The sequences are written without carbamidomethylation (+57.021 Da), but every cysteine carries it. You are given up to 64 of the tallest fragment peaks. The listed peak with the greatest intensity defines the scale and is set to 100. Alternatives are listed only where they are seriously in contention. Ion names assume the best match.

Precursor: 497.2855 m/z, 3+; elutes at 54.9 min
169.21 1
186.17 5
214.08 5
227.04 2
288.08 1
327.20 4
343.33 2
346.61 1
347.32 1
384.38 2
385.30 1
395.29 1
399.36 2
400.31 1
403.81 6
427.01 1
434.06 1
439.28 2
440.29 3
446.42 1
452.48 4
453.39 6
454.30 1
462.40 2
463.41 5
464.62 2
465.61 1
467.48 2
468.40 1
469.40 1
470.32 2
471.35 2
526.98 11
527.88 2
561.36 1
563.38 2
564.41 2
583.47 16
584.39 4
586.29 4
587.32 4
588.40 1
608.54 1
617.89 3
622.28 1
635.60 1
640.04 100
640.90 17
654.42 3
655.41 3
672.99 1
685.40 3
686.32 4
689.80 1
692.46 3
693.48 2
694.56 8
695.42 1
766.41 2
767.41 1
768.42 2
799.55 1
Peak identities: 563.38 b5, 586.29 y4, 617.89 y10^2, 685.40 y5, 692.46 b6
Ranked matches:
1) RVPPLEIVFYEK - strong
PTMs: none
Formula: C72H112N16O18
Matched intensity: 5%
Bond coverage: 5 of 11
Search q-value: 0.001
Protein: C2 domain-containing protein (TCDM_02908, V5BQ87)
Species: Trypanosoma cruzi

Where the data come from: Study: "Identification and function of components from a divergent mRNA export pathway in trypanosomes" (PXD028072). The sample under study is from Trypanosoma cruzi Dm28c. Sample details: strain: Dm28c; genotype: wild type. Digestion enzyme: trypsin. Acquisition was done on LTQ Orbitrap XL ETD. Fragment tolerance: 0.5 m/z.